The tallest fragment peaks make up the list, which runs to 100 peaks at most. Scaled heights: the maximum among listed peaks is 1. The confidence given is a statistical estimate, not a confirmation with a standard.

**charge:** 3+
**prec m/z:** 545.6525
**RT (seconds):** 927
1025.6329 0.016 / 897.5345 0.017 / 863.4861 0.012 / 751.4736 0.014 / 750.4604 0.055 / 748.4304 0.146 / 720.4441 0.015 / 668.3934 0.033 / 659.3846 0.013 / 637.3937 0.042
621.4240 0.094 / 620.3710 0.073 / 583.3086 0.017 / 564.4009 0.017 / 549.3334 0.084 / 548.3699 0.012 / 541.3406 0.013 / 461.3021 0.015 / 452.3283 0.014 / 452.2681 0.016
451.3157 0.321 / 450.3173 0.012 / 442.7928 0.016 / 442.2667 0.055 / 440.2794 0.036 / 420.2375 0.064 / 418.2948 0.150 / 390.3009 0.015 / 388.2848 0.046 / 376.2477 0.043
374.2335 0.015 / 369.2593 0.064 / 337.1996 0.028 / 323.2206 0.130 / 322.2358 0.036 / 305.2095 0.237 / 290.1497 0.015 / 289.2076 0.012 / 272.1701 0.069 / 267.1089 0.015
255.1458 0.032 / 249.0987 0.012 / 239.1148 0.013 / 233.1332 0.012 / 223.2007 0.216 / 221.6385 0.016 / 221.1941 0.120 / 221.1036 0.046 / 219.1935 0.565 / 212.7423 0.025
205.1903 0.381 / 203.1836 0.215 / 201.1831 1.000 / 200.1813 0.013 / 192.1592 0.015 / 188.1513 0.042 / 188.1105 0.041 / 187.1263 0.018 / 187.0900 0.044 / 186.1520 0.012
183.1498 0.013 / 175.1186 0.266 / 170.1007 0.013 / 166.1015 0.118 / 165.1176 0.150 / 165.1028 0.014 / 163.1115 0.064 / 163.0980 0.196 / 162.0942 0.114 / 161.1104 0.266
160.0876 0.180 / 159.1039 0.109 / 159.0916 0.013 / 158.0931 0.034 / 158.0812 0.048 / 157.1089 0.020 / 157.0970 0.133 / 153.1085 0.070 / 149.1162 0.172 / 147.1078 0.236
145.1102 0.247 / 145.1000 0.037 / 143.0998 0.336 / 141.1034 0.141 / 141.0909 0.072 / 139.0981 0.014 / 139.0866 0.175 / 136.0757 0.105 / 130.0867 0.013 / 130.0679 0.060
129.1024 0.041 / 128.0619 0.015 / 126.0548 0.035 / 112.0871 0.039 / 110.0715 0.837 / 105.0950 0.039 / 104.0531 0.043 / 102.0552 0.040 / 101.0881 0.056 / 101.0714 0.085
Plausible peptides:
1. (+304.21)-LMAQHEGIK(+304.21): 99%
PTMs: an iTRAQ 8-plex tag on the N-terminus and an iTRAQ 8-plex tag on K9
Precursor mass error: -4.8 ppm
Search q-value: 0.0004
Measured neutral mass: 1633.936 Da
Stretches of unproven order: none
Peak assignments: y1 451.3157 | y2 564.4009 | y3 621.4240 | y4 750.4604 | b1 418.2948 | b2 549.3334 | b3 620.3710 | b4 748.4304 | a1 390.3009 | imm. Q 101.0714 | imm. E 102.0552 | imm. M 104.0531 | imm. H 110.0715 | tag ion 305.2095

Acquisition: Sample from Acanthochromis polyacanthus. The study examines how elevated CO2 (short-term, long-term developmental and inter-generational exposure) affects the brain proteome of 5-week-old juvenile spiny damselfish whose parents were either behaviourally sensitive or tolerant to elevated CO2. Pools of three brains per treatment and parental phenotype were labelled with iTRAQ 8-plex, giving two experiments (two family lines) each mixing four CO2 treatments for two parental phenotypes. Recorded for this sample: material: whole brain; time: juvenile, 5 weeks old; extract: protein, tryptic peptides, SCX fractionated; mixed channels: control and elevated CO2 (short-term, long-term, inter-generational) for sensitive and tolerant parental phenotypes. The peptides come from proteins digested with trypsin. Source instrument: Q Exactive HF.